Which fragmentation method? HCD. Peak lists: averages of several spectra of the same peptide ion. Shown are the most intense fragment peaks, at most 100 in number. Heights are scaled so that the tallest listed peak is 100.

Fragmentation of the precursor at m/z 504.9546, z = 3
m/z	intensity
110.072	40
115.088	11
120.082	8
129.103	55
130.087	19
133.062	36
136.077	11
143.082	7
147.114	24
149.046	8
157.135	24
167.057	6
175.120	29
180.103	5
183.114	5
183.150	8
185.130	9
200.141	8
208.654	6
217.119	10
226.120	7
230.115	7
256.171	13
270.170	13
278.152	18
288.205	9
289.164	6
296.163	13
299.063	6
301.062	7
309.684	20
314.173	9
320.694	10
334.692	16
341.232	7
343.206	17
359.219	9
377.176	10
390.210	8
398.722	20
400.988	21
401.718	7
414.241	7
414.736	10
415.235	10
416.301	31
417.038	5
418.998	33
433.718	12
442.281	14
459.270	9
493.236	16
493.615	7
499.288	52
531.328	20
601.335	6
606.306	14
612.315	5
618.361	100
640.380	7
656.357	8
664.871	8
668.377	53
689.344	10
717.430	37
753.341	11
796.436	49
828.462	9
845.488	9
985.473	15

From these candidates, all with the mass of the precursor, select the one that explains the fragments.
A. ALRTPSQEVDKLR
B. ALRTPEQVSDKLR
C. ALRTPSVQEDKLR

Pick B, ALRTPEQVSDKLR.

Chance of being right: 99%
Assignments: y(1) at 175.120 | y(2) at 288.205 | y(3) at 416.301 | y(3)²⁺ at 208.654 | y(4) at 531.328 | y(5) at 618.361 | y(5)²⁺ at 309.684 | y(6) at 717.430 | y(6)²⁺ at 359.219 | y(7) at 845.488 | y(11)²⁺ at 664.871 | b(2) at 185.130 | b(3) at 341.232 | b(4) at 442.281 | b(5)²⁺ at 270.170 | b(6) at 668.377 | b(6)²⁺ at 334.692 | b(7) at 796.436 | b(7)²⁺ at 398.722 | y(3)-NH3²⁺ at 200.141 | y(5)-NH3 at 601.335 | y(7)-NH3 at 828.462 | y(7)-H2O²⁺ at 414.241 | y(7)-NH3²⁺ at 414.736 | y(11)-NH3²⁺ at 656.357 | b(7)-NH3²⁺ at 390.210 | a(2) at 157.135 | a(6) at 640.380 | parent-NH3³⁺ at 499.288 | y(7)-NH3²⁺ M+1 at 415.235